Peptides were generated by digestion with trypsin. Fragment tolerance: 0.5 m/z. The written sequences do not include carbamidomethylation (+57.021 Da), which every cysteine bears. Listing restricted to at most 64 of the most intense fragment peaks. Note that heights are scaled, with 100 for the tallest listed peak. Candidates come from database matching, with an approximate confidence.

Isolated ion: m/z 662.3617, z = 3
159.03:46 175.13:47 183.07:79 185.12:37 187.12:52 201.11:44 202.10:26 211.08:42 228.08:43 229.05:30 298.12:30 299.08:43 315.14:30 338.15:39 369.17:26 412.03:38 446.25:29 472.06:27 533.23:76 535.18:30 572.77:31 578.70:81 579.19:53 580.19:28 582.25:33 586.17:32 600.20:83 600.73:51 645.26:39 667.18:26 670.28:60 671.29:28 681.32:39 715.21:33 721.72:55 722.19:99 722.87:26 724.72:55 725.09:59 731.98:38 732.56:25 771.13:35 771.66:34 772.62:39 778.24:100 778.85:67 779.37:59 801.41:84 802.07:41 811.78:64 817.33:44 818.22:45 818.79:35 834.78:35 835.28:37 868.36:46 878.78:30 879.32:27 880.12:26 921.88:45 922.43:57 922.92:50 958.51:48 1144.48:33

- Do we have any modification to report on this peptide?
  Modifications to report: none.

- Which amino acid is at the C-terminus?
  The residue is arginine (R).

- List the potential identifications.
  AASSLLANLWQYNKLHR
Posterior probability: 99%

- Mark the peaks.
  y_1	175.13
y_5	667.18
y_7	958.51
y_8	1144.48
y_8(2+)	572.77
y_11(2+)	722.19
y_12(2+)	778.24
y_13(2+)	835.28
y_14(2+)	878.78
y_14(3+)	586.17
y_15(2+)	922.43
b_11(2+)	578.70
immonium W	159.03

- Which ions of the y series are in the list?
  y1, y5, y7, y8, y11, y12, y13, y14 and y15.

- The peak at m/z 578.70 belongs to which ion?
  The peak at m/z 578.70 is b_11(2+): the first 11 residues (AASSLLANLWQ), charge 2+.

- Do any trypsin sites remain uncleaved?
  1 skipped, after K14.